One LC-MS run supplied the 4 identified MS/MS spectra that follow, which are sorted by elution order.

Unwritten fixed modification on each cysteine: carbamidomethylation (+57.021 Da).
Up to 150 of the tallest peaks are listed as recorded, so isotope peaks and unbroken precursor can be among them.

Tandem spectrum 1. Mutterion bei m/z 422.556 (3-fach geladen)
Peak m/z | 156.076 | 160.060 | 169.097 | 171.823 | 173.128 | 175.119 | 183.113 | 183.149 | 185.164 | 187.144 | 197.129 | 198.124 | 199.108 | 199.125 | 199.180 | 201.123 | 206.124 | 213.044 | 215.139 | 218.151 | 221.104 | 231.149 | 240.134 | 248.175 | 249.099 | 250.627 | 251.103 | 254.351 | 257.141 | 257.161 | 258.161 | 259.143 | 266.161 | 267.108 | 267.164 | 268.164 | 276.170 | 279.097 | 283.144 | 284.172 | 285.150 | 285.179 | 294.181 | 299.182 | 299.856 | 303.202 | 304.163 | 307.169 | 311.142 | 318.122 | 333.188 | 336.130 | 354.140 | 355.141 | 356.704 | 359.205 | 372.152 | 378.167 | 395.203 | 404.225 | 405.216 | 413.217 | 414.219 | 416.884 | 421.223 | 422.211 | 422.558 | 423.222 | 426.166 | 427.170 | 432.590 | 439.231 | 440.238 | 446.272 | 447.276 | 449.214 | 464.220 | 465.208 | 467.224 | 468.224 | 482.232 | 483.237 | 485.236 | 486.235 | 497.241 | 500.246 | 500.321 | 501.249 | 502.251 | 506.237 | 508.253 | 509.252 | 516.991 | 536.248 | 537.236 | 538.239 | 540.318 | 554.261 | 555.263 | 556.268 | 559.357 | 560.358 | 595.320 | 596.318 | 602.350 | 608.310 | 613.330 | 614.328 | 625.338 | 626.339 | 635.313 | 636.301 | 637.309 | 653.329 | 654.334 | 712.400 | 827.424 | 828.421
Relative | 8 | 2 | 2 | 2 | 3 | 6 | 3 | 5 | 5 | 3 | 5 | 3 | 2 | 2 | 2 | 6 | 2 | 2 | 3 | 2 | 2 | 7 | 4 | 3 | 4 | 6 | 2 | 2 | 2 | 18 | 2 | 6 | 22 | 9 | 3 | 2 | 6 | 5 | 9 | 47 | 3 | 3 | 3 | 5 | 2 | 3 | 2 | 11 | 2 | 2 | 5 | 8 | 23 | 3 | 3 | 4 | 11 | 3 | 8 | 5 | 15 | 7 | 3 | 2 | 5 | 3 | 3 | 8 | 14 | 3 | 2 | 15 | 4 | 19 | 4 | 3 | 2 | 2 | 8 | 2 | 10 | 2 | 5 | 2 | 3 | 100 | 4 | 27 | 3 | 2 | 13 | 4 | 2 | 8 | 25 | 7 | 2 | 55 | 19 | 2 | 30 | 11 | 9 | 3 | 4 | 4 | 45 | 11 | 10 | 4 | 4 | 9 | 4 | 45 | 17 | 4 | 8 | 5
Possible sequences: {"KFYDVLSEHK": "very high, 99%"}
Calculated mass: 1264.6452 Da | Bonds covered: 7 of 9 | Protein's organism: Aquifex aeolicus | Measured neutral mass: 1264.646 Da
Annotated peaks: 173.13 is LS-CO internal | 183.11 is LS-H2O internal | 201.12 is LS internal | 248.18 is a2 | 249.10 is EH-H2O internal | 250.63 is y4++ | 251.10 is YD-CO internal | 258.16 is b2-H2O | 259.14 is b2-NH3 | 266.16 is y2-H2O | 267.11 is EH internal | 267.16 is y2-H2O isotope | 276.17 is b2 | 279.10 is YD internal | 283.14 is FY-CO internal | 284.17 is y2 | 307.17 is y5++ | 311.14 is FY internal | 336.13 is SEH-H2O internal | 354.14 is SEH internal | 355.14 is SEH internal isotope | 356.70 is y6++ | 378.17 is YDV internal | 395.20 is y3-H2O | 405.22 is y7-H2O++ | 413.22 is y3 | 414.22 is y3 isotope | 416.88 is precursor-NH3+++ | 422.56 is precursor+++ | 426.17 is FYD internal | 427.17 is FYD internal isotope | 439.23 is b3 | 440.24 is b3 isotope | 467.22 is LSEH internal | 468.22 is LSEH internal isotope | 482.23 is y4-H2O | 483.24 is y4-H2O isotope | 500.25 is y4 | 501.25 is y4 isotope | 502.25 is y4 2nd isotope | 536.25 is b4-H2O | 537.24 is b4-NH3 | 538.24 is b4-NH3 isotope | 554.26 is b4 | 555.26 is b4 isotope | 556.27 is b4 2nd isotope | 595.32 is y5-H2O | 596.32 is y5-H2O isotope | 613.33 is y5 | 614.33 is y5 isotope | 625.34 is a5 | 626.34 is a5 isotope | 635.31 is b5-H2O | 636.30 is b5-NH3 | 637.31 is b5-NH3 isotope | 653.33 is b5 | 654.33 is b5 isotope | 712.40 is y6 | 827.42 is y7 | 828.42 is y7 isotope

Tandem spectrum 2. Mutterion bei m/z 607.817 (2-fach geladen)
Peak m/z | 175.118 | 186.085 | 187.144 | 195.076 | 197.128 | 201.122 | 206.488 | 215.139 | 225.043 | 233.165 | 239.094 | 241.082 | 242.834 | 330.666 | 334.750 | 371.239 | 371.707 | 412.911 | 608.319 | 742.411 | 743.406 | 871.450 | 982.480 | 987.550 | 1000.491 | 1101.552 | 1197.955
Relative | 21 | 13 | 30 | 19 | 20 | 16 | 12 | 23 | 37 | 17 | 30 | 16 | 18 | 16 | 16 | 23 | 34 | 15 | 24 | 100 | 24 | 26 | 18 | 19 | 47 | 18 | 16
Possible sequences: {"LTEEPEEVIR": "very high, 99%"}
Calculated mass: 1213.6190 Da | Bonds covered: 4 of 9 | Protein's organism: Aquifex aeolicus | Measured neutral mass: 1213.619 Da
Annotated peaks: 175.12 is y1 | 187.14 is a2 | 197.13 is b2-H2O | 215.14 is b2 | 371.71 is y6++ | 742.41 is y6 | 871.45 is y7 | 982.48 is y8-H2O | 1000.49 is y8

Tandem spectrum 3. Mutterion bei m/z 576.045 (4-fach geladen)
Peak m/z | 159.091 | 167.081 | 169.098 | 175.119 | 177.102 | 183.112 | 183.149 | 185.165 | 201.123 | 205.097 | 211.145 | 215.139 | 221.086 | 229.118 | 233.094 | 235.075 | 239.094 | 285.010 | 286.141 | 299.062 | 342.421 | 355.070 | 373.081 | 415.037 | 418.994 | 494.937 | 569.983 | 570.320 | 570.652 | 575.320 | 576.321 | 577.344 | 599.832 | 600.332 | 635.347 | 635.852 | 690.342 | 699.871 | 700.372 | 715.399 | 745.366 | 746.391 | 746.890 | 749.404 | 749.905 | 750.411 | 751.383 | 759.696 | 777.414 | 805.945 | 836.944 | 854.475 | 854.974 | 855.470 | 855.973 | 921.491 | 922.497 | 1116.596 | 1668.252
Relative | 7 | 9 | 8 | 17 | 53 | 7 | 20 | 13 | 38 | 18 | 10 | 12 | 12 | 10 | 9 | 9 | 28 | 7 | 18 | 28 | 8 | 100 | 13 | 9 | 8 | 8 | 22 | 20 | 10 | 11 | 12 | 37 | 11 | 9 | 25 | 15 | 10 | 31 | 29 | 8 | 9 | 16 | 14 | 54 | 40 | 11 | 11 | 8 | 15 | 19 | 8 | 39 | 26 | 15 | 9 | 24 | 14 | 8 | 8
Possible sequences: {"GFEMEPIVEAGEERVPLKDR": "high, 90%"}
Calculated mass: 2300.1471 Da | Bonds covered: 8 of 19 | Protein's organism: Aquifex aeolicus | Measured neutral mass: 2300.151 Da
Annotated peaks: 175.12 is y1 | 177.10 is a2 | 205.10 is b2 | 569.98 is y15+++ | 570.32 is y15+++ isotope | 570.65 is y15+++ 2nd isotope | 599.83 is y10++ | 600.33 is y10++ isotope | 635.35 is y11++ | 635.85 is y11++ isotope | 699.87 is y12++ | 700.37 is y12++ isotope | 749.40 is y13++ | 749.91 is y13++ isotope | 750.41 is y13++ 2nd isotope | 805.95 is y14++ | 854.48 is y15++ | 854.97 is y15++ isotope | 855.47 is y15++ 2nd isotope | 855.97 is y15++ 3rd isotope

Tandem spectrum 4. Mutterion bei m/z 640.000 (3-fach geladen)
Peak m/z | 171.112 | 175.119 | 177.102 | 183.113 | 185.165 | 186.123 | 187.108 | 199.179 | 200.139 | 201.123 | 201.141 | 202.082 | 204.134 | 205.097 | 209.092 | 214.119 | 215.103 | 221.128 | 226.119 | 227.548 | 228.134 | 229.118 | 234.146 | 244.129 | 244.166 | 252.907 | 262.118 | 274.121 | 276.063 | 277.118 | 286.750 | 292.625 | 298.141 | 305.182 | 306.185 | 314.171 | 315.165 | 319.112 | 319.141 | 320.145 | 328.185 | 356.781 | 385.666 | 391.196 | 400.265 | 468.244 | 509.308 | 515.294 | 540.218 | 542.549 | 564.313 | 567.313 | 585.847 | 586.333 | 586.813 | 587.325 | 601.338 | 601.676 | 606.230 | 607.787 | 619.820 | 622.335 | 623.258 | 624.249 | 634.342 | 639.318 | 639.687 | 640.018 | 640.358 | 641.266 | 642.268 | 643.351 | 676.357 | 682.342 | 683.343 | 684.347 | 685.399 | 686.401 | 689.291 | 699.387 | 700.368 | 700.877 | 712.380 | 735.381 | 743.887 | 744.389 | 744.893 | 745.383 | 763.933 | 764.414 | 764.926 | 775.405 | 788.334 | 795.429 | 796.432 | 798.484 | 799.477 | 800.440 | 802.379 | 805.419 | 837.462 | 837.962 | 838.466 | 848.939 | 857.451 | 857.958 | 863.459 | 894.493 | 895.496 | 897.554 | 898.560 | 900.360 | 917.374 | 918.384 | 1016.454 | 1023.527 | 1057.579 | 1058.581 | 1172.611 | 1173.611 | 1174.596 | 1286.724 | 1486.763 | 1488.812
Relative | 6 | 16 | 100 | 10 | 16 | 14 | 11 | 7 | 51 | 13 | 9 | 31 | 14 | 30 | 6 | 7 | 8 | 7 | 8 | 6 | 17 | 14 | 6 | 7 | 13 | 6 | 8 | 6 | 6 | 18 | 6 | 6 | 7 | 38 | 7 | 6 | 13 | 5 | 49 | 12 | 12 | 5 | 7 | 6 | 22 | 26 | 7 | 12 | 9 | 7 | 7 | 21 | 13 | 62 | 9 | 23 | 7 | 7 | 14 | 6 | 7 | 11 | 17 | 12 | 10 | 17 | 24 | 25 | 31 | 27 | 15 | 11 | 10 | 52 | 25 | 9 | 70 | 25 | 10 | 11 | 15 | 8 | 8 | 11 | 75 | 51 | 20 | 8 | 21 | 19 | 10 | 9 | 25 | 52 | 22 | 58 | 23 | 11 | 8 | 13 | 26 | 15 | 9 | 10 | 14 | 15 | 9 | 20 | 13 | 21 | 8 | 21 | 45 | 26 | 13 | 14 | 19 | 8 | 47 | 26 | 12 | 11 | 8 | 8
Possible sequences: {"GFNISNIDCVIVADRPK": "very high, 99%"}
Calculated mass: 1916.9778 Da | Bonds covered: 14 of 16 | Protein's organism: Aquifex aeolicus | Measured neutral mass: 1916.978 Da
Annotated peaks: 177.10 is a2 | 205.10 is b2 | 244.17 is y2 | 315.17 is NIS internal | 319.14 is b3 | 320.15 is b3 isotope | 400.27 is y3 | 515.29 is y4 | 586.33 is y5 | 586.81 is y10++ | 634.34 is y11-H2O++ | 643.35 is y11++ | 685.40 is y6 | 686.40 is y6 isotope | 700.37 is y12++ | 735.38 is y13-NH3++ | 743.89 is y13++ | 744.39 is y13++ isotope | 744.89 is y13++ 2nd isotope | 798.48 is y7 | 848.94 is y15-NH3++ | 857.45 is y15++ | 857.96 is y15++ isotope | 897.55 is y8 | 898.56 is y8 isotope | 1057.58 is y9 | 1058.58 is y9 isotope | 1172.61 is y10 | 1173.61 is y10 isotope | 1486.76 is y13

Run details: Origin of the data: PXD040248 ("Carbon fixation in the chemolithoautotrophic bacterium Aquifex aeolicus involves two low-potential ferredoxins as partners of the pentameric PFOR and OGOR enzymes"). The biological source of the sample is Aquifex aeolicus. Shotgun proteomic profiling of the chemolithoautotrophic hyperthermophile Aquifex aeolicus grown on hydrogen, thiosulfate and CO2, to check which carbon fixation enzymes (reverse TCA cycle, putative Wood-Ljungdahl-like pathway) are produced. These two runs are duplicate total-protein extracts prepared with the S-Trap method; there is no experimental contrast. Experimental condition: strain: VF5; material: cells; medium: SME mineral medium with H2/CO2 and thiosulfate; time: late exponential phase; extract: soluble fraction. Enzyme: trypsin. Spectra from Q Exactive, fragmentation method HCD.